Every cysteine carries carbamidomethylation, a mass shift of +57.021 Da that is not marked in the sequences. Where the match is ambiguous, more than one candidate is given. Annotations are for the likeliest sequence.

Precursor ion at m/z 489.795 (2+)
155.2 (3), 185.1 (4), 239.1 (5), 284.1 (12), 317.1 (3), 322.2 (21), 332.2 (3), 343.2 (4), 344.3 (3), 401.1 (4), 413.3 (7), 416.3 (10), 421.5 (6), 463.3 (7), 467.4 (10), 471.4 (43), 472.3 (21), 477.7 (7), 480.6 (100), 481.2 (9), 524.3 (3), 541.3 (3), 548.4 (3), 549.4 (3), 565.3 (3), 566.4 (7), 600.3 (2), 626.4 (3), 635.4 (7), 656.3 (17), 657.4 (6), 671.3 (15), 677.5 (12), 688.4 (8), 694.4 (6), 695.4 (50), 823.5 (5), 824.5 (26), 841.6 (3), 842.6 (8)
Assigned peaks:
m/z 155.2: y1+
m/z 566.4: y4+
m/z 695.4: y5+
m/z 416.3: y6++
m/z 284.1: b2+
m/z 413.3: b3+
m/z 541.3: b4+
m/z 688.4: b5+
m/z 824.5: b6+
m/z 548.4: y4-H2O+
m/z 677.5: y5-H2O+
m/z 524.3: b4-NH3+
m/z 671.3: b5-NH3+
m/z 480.6: p-H2O++
Peptide call: FK(+8.01)EQFK(+8.01)K(+8.01) [99%]
Molecular formula: C28[13C]18H71N5[15N]6O11; Calculated mass: 977.5760 Da; Bond coverage: 6 of 6; From protein: DUF4393 domain-containing protein (NWMN_0274, A0A0H3KFS4); Position in protein: 53-59; Organism: Staphylococcus aureus

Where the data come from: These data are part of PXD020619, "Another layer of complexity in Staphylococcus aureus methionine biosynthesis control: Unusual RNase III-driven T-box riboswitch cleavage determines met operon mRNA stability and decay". Species sampled: Staphylococcus aureus subsp. aureus str. Newman. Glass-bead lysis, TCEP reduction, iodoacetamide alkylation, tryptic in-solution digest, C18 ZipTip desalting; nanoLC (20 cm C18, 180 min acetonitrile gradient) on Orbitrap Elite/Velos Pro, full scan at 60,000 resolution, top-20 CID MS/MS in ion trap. Sample conditions: strain: Newman; material: cells; medium: chemically defined medium without methionine; treatment: methionine addition after methionine deprivation; dose: 10 mM methionine. Peptides were produced with trypsin as the protease. Low-resolution MS/MS; allow 0.5 m/z on fragment masses.